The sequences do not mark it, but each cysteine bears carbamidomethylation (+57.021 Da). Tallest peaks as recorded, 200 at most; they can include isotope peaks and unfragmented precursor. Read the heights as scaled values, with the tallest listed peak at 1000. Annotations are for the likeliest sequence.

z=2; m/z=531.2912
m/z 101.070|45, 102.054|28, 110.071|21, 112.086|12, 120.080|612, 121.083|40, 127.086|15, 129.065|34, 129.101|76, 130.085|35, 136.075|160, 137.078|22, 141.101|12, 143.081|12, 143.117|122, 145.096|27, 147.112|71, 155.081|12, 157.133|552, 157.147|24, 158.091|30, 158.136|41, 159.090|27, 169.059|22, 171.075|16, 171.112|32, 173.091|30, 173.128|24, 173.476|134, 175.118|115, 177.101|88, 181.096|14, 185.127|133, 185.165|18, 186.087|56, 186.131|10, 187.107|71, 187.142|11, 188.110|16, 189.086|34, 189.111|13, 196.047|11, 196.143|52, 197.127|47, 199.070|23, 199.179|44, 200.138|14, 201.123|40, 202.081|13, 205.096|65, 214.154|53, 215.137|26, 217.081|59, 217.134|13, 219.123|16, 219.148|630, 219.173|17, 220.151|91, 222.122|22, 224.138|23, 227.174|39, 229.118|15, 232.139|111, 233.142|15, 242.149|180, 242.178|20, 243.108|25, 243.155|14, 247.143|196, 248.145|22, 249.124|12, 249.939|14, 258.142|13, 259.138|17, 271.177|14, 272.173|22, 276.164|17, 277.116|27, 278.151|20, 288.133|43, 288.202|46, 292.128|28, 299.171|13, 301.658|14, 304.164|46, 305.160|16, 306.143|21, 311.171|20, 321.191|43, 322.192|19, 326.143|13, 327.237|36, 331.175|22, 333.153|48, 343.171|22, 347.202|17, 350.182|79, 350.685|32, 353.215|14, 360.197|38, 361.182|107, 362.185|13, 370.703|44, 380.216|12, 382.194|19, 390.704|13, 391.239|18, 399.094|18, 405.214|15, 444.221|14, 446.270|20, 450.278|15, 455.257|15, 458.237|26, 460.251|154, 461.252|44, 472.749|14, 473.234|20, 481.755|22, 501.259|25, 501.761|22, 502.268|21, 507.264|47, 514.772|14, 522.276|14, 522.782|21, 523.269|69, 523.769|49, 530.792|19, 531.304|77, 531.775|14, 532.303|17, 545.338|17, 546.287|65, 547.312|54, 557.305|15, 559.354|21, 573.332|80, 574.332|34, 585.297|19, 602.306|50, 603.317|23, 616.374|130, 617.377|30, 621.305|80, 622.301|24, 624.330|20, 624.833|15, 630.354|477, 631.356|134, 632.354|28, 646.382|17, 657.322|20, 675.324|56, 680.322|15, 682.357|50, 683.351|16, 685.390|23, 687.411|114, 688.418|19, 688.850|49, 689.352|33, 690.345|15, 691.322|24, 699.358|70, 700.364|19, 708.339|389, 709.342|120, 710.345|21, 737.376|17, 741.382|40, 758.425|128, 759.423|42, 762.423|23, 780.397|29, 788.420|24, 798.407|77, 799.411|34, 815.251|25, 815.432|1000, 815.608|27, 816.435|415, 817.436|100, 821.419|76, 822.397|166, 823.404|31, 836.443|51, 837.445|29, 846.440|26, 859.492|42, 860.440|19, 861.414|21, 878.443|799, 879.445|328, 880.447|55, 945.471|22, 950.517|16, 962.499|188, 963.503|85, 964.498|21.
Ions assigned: 175.118 [y1] | 232.139 [y2] | 361.182 [y3] | 460.251 [y4] | 573.332 [y5] | 630.354 [y6] | 815.432 [y8] | 962.499 [y9] | 481.755 [y9²⁺] | 247.143 [b2] | 304.164 [b3] | 158.091 [y1-NH3] | 343.171 [y3-H2O] | 741.382 [y7-NH3] | 370.703 [y7-H2O²⁺] | 798.407 [y8-NH3] | 945.471 [y9-NH3] | 472.749 [y9-H2O²⁺] | 585.297 [b6-NH3] | 219.148 [a2] | 143.117 [int(GL-CO)] | 171.112 [int(GL)] | 177.101 [int(FG-CO)] | 186.087 [int(GQ)] | 201.123 [int(VE-CO)] | 205.096 [int(FG)] | 229.118 [int(VE)] | 243.108 [int(GQG)] | 299.171 [int(QGL)] | 333.153 [int(FGQ)] | 101.070 [imm Q] | 102.054 [imm E] | 112.086 [imm R-NH3] | 120.080 [imm F] | 121.083 [imm F+i] | 220.151 [a2+i] | 233.142 [y2+i] | 248.145 [b2+i] | 362.185 [y3+i] | 461.252 [y4+i] | 574.332 [y5+i] | 631.356 [y6+i] | 632.354 [y6+2i] | 799.411 [y8-NH3+i] | 816.435 [y8+i] | 817.436 [y8+2i] | 963.503 [y9+i]
Candidate peptides: {"VFGQGLVEGR": "99%"}
PTMs: none | Molecular formula: C47H76N14O14 | Explained intensity: 44% | Bonds covered: 9 of 9 | Observed mass: 1060.568 Da
Another precursor seems to contribute: AIGLSNFNAR, charge 2, m/z 531.79; its peaks: 185.127 [b2] | 242.149 [b3] | 360.197 [y3] | 507.264 [y4] | 621.305 [y5] | 708.339 [y6] | 821.419 [y7] | 878.443 [y8]

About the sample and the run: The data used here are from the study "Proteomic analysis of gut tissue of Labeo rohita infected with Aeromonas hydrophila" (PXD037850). Sample organism: Labeo rohita. The peptides result from digestion with trypsin. Spectra from Orbitrap Fusion, fragmentation method HCD.